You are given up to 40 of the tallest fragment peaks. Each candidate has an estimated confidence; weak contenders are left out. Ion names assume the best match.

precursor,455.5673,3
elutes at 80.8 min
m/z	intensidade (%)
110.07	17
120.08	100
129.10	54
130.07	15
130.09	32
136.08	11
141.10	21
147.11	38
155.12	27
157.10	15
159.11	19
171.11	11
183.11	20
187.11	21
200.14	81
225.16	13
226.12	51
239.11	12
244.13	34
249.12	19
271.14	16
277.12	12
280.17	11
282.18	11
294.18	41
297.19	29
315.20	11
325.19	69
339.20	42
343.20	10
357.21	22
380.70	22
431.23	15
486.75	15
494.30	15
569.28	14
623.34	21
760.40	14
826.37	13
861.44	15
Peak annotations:
ion	m/z
y1	147.11
y2	294.18
y4	494.30
y5	623.34
y6	760.40
y6²⁺	380.70
y7	861.44
y7²⁺	431.23
y9²⁺	569.28
y1-H2O	129.10
y1-NH3	130.09
y8-H2O²⁺	486.75
a2	200.14
internal-TH	239.11
internal-FE-CO	249.12
internal-FE	277.12
imm. H	110.07
imm. F	120.08
Top candidate: NIFETHESIFK
Certainty: 0.99
Modified residues: none; Error: +2.1 ppm; Intensity explained: 52%; Cleavages seen: 7 of 10; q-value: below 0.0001; Order taken from the database: N1-I2, F3-E4, S8-I9

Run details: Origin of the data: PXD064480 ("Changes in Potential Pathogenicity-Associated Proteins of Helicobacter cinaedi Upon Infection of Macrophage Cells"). The sample under study is from Helicobacter cinaedi CCUG 18818 = ATCC BAA-847. Recorded for this sample: strain: ATCC BAA-847. enzyme=trypsin. Note that the instrument was Q Exactive HF.